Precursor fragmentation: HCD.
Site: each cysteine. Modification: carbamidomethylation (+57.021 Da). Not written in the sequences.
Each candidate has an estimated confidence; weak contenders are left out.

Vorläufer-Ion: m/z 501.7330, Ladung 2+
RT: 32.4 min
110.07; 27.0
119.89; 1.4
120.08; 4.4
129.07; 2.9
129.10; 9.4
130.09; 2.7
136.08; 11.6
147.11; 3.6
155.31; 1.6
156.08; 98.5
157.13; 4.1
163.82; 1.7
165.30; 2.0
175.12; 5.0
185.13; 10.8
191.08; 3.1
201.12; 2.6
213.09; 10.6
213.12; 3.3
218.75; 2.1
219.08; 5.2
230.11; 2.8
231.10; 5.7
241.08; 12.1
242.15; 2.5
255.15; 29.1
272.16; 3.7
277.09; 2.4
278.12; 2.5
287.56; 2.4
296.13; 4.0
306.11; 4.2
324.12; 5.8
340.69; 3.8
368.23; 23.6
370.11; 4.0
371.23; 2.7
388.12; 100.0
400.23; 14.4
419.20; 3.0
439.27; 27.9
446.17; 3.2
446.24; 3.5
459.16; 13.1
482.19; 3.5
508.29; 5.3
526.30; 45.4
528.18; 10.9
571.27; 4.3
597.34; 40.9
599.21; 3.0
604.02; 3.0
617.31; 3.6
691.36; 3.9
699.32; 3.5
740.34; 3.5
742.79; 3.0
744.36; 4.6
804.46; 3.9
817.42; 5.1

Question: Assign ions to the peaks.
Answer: {"y1": 156.08, "y2": 255.15, "y3": 368.23, "y4": 439.27, "y5": 526.30, "y6": 597.34, "y5-H2O": 508.29, "b2-H2O": 241.08, "b3-H2O": 388.12, "b4-H2O": 459.16, "a2": 231.10, "int AL-CO": 157.13, "int AL": 185.13, "int M(+15.99)A-CO": 191.08, "int M(+15.99)A": 219.08, "int ASA": 230.11, "int SAL": 272.16, "int EM(+15.99)": 277.09, "int M(+15.99)AS": 306.11, "int SALV": 371.23, "H immonium": 110.07}

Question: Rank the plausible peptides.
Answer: EEM(+15.99)ASALVH
Estimated probability: 99%

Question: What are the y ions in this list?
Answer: y1, y2, y3, y4, y5 and y6.

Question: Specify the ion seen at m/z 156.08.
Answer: The identity of the m/z 156.08 peak is y1: the last residue (H), charge 1+.